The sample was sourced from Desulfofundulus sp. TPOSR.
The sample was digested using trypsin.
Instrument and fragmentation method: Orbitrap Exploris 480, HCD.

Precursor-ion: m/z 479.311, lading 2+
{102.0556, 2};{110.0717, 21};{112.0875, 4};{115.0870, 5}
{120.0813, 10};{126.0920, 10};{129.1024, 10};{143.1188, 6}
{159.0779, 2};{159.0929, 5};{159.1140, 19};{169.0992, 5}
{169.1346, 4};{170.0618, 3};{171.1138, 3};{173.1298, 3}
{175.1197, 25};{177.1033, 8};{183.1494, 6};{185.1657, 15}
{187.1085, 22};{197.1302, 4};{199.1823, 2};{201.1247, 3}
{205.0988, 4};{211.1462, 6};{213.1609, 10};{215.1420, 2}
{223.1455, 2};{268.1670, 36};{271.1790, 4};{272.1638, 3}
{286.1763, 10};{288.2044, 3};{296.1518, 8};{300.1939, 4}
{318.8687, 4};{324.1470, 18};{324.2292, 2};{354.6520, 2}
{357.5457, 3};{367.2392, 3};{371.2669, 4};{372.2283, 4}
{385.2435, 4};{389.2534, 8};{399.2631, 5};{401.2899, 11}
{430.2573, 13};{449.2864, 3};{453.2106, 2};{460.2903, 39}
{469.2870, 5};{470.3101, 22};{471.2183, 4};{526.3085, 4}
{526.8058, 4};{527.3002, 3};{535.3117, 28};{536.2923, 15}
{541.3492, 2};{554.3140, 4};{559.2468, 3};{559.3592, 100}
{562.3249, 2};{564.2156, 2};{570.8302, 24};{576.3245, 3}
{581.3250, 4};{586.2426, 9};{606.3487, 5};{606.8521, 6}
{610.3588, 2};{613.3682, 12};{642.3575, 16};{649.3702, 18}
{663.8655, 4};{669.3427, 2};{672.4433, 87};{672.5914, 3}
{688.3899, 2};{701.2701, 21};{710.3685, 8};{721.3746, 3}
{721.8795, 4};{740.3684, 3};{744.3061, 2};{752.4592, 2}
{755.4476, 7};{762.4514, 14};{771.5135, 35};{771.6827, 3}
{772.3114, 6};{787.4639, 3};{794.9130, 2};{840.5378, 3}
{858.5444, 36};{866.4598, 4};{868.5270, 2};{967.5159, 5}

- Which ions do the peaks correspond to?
  175.12 (y1 +R) | 288.20 (y2 +I) | 389.25 (y3 +T) | 460.29 (y4 +A) | 559.36 (y5 +V) | 672.44 (y6 +I) | 771.51 (y7 +V) | 858.54 (y8 +S) | 187.11 (b2 +VS) | 286.18 (b3 +V) | 399.26 (b4 +I) | 271.18 (y2-NH3) | 372.23 (y3-NH3) | 541.35 (y5-H2O) | 840.54 (y8-H2O) | 169.10 (b2-H2O) | 268.17 (b3-H2O) | 159.11 (a2) | 371.27 (a4) | 470.31 (parent-H2O(2+)) | 143.12 (VA-CO internal) | 171.11 (VA internal) | 185.17 (VI-CO internal) | 197.13 (TI-H2O internal) | 213.16 (VI internal) | 215.14 (TI internal) | 272.16 (VAT internal) | 300.19 (SVI internal) | 385.24 (IVAT internal) | 112.09 (immonium R-NH3)

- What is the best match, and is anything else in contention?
  VSVIVATIR
Certainty: 0.99